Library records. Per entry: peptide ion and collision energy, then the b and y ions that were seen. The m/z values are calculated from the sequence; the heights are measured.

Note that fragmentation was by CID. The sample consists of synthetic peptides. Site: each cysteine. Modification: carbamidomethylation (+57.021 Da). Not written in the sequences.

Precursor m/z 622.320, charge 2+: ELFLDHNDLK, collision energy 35
984.442 <100> <b8+>
260.197 <60> <y2+>
501.256 <59> <y8++>
741.353 <43> <y6+>
854.437 <34> <y7+>
1001.505 <24> <y8+>
1097.526 <18> <b9+>
557.798 <17> <y9++>
489.267 <11> <y4+>
390.202 <10> <b3+>
243.134 <9> <b2+>
755.372 <6> <b6+>
626.326 <5> <y5+>
427.722 <4> <y7++>
869.415 <3> <b7+>
375.224 <3> <y3+>
492.725 <2> <b8++>
503.286 <2> <b4+>
371.180 <1> <y6++>
549.267 <1> <b9++>
313.666 <1> <y5++>
435.211 <1> <b7++>
1114.589 <1> <y9+>
378.190 <1> <b6++>
618.313 <1> <b5+>

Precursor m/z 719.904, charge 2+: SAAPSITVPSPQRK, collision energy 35
712.410 <100> <y6+>
605.351 <78> <y11++>
912.526 <37> <y8+>
640.870 <27> <y12++>
811.478 <17> <y7+>
1209.695 <8> <y11+>
528.325 <7> <y4+>
1025.610 <5> <y9+>
527.282 <5> <b6+>
1112.642 <4> <y10+>
628.330 <4> <b7+>
615.357 <3> <y5+>
676.388 <3> <y13++>
513.309 <3> <y9++>
414.198 <2> <b5+>
1292.696 <2> <b13+>
230.114 <1> <b3+>
327.166 <1> <b4+>
727.398 <1> <b8+>
303.214 <1> <y2+>
431.272 <1> <y3+>
911.483 <1> <b10+>
1280.732 <1> <y12+>
824.451 <1> <b9+>
1008.536 <1> <b11+>
1136.595 <1> <b12+>
406.243 <1> <y7++>

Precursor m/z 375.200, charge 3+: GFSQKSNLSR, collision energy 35
205.097 <100> <b2+>
262.151 <38> <y2+>
416.735 <30> <y7++>
352.706 <20> <y6++>
460.251 <11> <y8++>
375.182 <10> <b7++>
375.235 <10> <y3+>
489.278 <10> <y4+>
292.129 <9> <b3+>
431.725 <7> <b8++>
576.310 <5> <y5+>
175.119 <5> <y1+>
274.645 <4> <b5++>
245.143 <4> <y4++>
318.161 <4> <b6++>
188.121 <3> <y3++>
288.659 <3> <y5++>
420.188 <2> <b4+>
475.241 <1> <b9++>
749.358 <1> <b7+>
635.315 <1> <b6+>
704.405 <1> <y6+>
548.283 <1> <b5+>
533.786 <1> <y9++>
131.579 <1> <y2++>

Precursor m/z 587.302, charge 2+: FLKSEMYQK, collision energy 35
785.350 <100> <y6+>
457.226 <67> <y7++>
913.445 <64> <y7+>
569.275 <29> <y4+>
513.768 <20> <y8++>
514.250 <20> <b8++>
1027.492 <16> <b8+>
698.318 <14> <y5+>
899.433 <11> <b7+>
476.287 <8> <b4+>
736.370 <8> <b6+>
261.160 <8> <b2+>
438.235 <7> <y3+>
605.329 <5> <b5+>
389.255 <5> <b3+>
275.171 <3> <y2+>
1026.529 <3> <y8+>
450.220 <1> <b7++>
303.168 <1> <b5++>
285.141 <1> <y4++>
393.179 <1> <y6++>

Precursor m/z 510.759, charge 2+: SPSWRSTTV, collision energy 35
467.243 <100> <y8++>
836.426 <77> <y7+>
452.220 <66> <b8++>
418.717 <52> <y7++>
749.394 <50> <y6+>
563.315 <48> <y5+>
802.384 <41> <b7+>
185.092 <28> <b2+>
219.134 <26> <y2+>
614.305 <24> <b5+>
903.432 <21> <b8+>
458.203 <14> <b4+>
701.337 <13> <b6+>
272.124 <9> <b3+>
351.172 <7> <b6++>
401.696 <5> <b7++>
407.214 <5> <y4+>
933.479 <3> <y8+>
320.182 <3> <y3+>
307.656 <1> <b5++>
375.201 <1> <y6++>
282.161 <1> <y5++>

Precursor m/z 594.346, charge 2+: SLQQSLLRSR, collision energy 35
262.151 <100> <y2+>
1013.574 <95> <b9+>
926.542 <89> <b8+>
494.288 <80> <y8++>
550.830 <73> <y9++>
544.273 <67> <b5+>
731.452 <59> <y6+>
531.336 <55> <y4+>
457.241 <42> <b4+>
329.182 <39> <b3+>
507.291 <35> <b9++>
859.511 <34> <y7+>
430.259 <33> <y7++>
201.123 <32> <b2+>
366.230 <32> <y6++>
175.119 <31> <y1+>
770.441 <30> <b7+>
418.252 <29> <y3+>
463.775 <28> <b8++>
644.420 <25> <y5+>
987.569 <22> <y8+>
657.357 <17> <b6+>
1100.653 <1> <y9+>

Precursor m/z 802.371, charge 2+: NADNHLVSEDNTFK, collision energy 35
840.373 <100> <y7+>
939.442 <94> <y8+>
764.369 <69> <b7+>
1052.526 <61> <y9+>
665.300 <54> <b6+>
509.272 <31> <y4+>
1095.470 <30> <b10+>
652.318 <29> <y11++>
1189.585 <22> <y10+>
709.831 <21> <y12++>
552.216 <20> <b5+>
745.350 <17> <y13++>
624.299 <16> <y5+>
753.341 <12> <y6+>
595.296 <11> <y10++>
655.784 <11> <b12++>
1310.561 <9> <b12+>
980.443 <8> <b9+>
1457.629 <7> <b13+>
729.318 <7> <b13++>
294.181 <6> <y2+>
851.401 <6> <b8+>
1209.513 <5> <b11+>
1303.628 <5> <y11+>
395.229 <5> <y3+>
1418.655 <4> <y12+>
415.157 <3> <b4+>
548.239 <2> <b10++>
605.260 <2> <b11++>
301.114 <2> <b3+>
470.225 <1> <y8++>
426.204 <1> <b8++>

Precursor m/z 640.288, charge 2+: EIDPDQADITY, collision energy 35
997.447 <100> <b9+>
1098.495 <82> <b10+>
283.129 <57> <y2+>
769.336 <33> <b7+>
698.299 <32> <b6+>
582.277 <28> <y5+>
511.240 <24> <y4+>
922.415 <21> <y8+>
884.363 <16> <b8+>
570.241 <11> <b5+>
396.213 <10> <y3+>
182.081 <9> <y1+>
710.336 <6> <y6+>
358.161 <5> <b3+>
825.362 <4> <y7+>
1037.442 <4> <y9+>
455.214 <4> <b4+>
243.134 <3> <b2+>

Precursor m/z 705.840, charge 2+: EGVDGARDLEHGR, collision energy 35
505.760 <100> <y9++>
641.318 <27> <y12++>
611.326 <21> <y5+>
369.199 <17> <y3+>
800.353 <15> <b8+>
1042.480 <14> <b10+>
726.353 <4> <y6+>
498.242 <3> <y4+>
685.326 <3> <b7+>
1236.560 <2> <b12+>
913.437 <2> <b9+>
563.273 <2> <y10++>
618.784 <2> <b12++>
232.140 <1> <y2+>
401.167 <1> <b4+>
590.273 <1> <b11++>
1179.539 <1> <b11+>
529.225 <1> <b6+>
441.731 <1> <y7++>
1010.513 <1> <y9+>
1125.540 <1> <y10+>
477.249 <1> <y8++>
882.454 <1> <y7+>
286.140 <1> <b3+>
953.491 <1> <y8+>
521.744 <1> <b10++>
343.167 <1> <b7++>
363.680 <1> <y6++>
1281.629 <1> <y12+>

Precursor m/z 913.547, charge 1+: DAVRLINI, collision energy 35
798.520 <100> <y7+>
782.452 <12> <b7+>
668.409 <8> <b6+>
442.241 <6> <b4+>
727.482 <3> <y6+>
555.325 <2> <b5+>
628.414 <2> <y5+>
286.140 <1> <b3+>
472.313 <1> <y4+>
359.229 <1> <y3+>

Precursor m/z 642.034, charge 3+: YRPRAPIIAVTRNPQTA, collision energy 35
802.965 <100> <y15++>
803.470 <100> <b14++>
619.872 <25> <b11++>
787.406 <22> <y7+>
957.511 <20> <y9+>
754.944 <20> <b13++>
519.814 <19> <b9++>
886.474 <17> <y8+>
530.257 <12> <y5+>
287.166 <11> <b4++>
867.500 <11> <b15++>
427.753 <9> <b7++>
320.172 <9> <b2+>
697.923 <8> <b12++>
484.295 <8> <b8++>
416.214 <8> <y4+>
592.343 <7> <y11++>
1070.595 <7> <y10+>
322.685 <7> <b5++>
573.326 <7> <b4+>
1280.732 <6> <y12+>
686.358 <6> <y6+>
741.415 <5> <b6+>
854.500 <4> <b7+>
967.584 <2> <b8+>
371.211 <2> <b6++>
191.103 <2> <y2+>
394.206 <2> <y7++>
1351.769 <2> <y13+>
417.224 <2> <b3+>
479.259 <1> <y9++>
1038.621 <1> <b9+>
209.116 <1> <b3++>
319.161 <1> <y3+>
1137.689 <1> <b10+>
1183.679 <1> <y11+>
644.363 <1> <b5+>
1394.838 <1> <b12+>
1507.870 <1> <y14+>

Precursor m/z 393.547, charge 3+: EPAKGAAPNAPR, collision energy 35
277.650 <100> <b6++>
277.656 <100> <y5++>
554.293 <13> <b6+>
554.305 <13> <y5+>
313.169 <12> <b7++>
313.174 <12> <y6++>
457.252 <5> <y4+>
377.204 <5> <y8++>
343.209 <4> <y3+>
272.172 <3> <y2+>
476.770 <1> <y10++>
441.251 <1> <y9++>
625.330 <1> <b7+>
625.342 <1> <y6+>
172.108 <1> <y3++>
213.621 <1> <b4++>
136.589 <1> <y2++>
348.693 <1> <y7++>
175.119 <1> <y1+>
454.235 <1> <b10++>
418.717 <1> <b9++>
361.695 <1> <b8++>
229.130 <1> <y4++>
696.379 <1> <y7+>
426.235 <1> <b4+>